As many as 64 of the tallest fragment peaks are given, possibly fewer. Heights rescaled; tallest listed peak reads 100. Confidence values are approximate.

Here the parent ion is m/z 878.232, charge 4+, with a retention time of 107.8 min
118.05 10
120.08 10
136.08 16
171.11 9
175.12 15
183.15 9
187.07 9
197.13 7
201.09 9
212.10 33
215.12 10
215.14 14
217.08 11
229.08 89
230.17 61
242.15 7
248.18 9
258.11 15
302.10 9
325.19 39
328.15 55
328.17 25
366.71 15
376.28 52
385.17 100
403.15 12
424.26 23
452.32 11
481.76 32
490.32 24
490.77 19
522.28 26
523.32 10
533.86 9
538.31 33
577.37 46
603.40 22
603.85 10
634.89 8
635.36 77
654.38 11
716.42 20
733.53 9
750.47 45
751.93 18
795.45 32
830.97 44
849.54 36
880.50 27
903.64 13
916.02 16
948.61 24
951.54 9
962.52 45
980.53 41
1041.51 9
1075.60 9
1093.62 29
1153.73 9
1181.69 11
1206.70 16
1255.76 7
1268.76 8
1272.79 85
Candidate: [+229.1629]-YELPFTLLTDADAAVASAYDSYGLK[+229.1629]K[+229.1629] (prob. 99%)
Elemental formula: C154[13C]12H256N31[15N]3O48; Theoretical neutral mass: 3508.8950 Da; Explained intensity: 45%; Backbone bonds with an ion: 18 of 25; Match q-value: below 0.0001; Species: Synechococcus elongatus; Residues the ladder does not order: Y1-E2, P4-T6, T9-D12, G23-L24
Interpreted peaks: 635.36 is b3+, 230.17 is cleaved tag, 376.28 is y1+, 577.37 is y6++, 962.52 is b6-H2O+, 830.97 is y11++, 980.53 is b6+, 795.45 is y10++, 1093.62 is b7+, 880.50 is y12++, 522.28 is b2+, 716.42 is y8++, 751.93 is y9++, 916.02 is y13++, 1206.70 is b8+, 136.08 is Y immonium, 258.11 is int(ADA), 903.64 is y4+, 403.15 is int(TDAD), 452.32 is y4++, 120.08 is F immonium, 533.86 is y5++, 1075.60 is b7-H2O+, 1153.73 is y6+, 733.53 is y2+, 302.10 is int(DAD), 951.54 is y14++, 1268.76 is y7+, 634.89 is y7++, 242.15 is int(AAV)

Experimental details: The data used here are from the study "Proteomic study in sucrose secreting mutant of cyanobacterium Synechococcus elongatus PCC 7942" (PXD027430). The sample analysed here came from Synechococcus elongatus PCC 7942 = FACHB-805. Recorded for this sample: strain: PCC 7942. The digesting enzyme was trypsin. Run on Q Exactive HF.